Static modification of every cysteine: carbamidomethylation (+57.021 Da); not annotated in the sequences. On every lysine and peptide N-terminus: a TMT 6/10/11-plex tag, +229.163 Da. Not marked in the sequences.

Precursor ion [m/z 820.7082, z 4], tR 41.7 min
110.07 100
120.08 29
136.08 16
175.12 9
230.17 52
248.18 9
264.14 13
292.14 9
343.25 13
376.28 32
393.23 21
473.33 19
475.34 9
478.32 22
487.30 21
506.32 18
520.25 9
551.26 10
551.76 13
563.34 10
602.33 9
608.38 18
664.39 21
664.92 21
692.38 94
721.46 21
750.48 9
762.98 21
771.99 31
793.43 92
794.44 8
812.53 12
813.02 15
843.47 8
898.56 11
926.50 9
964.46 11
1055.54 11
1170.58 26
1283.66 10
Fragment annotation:
* 110.07 = imm(H)
* 136.08 = imm(Y)
* 175.12 = y1
* 230.17 = intact tag
* 292.14 = int. PGH
* 343.25 = b1
* 478.32 = b5²⁺
* 487.30 = y4
* 551.76 = y9-NH3²⁺
* 602.33 = y5
* 608.38 = b7²⁺
* 664.92 = b8²⁺
* 721.46 = b9²⁺
* 762.98 = b10-H2O²⁺
* 771.99 = b10²⁺
* 812.53 = b11-H2O²⁺
* 813.02 = b11-NH3²⁺
* 843.47 = y7
* 898.56 = b13²⁺
* 926.50 = y8-CH4SO
* 1055.54 = y9-CH4SO
* 1170.58 = y10-CH4SO
* 1283.66 = y11-CH4SO
Candidate: ITPGKPYILTVPGHLDEM(+15.99)QLDIQAR
Probability: 90%
Chemical formula: C142[13C]8H245N35[15N]2O42S; Intensity explained: 54%; Bond coverage: 11 of 24; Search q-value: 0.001; Measured neutral mass: 3278.804 Da

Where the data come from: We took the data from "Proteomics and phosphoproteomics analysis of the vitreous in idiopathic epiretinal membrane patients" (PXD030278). Organism: Homo sapiens. Conditions of this sample: material: vitreous humor. Digestion: trypsin. The fragmentation method was HCD, and the measurements were made on Orbitrap Exploris 480.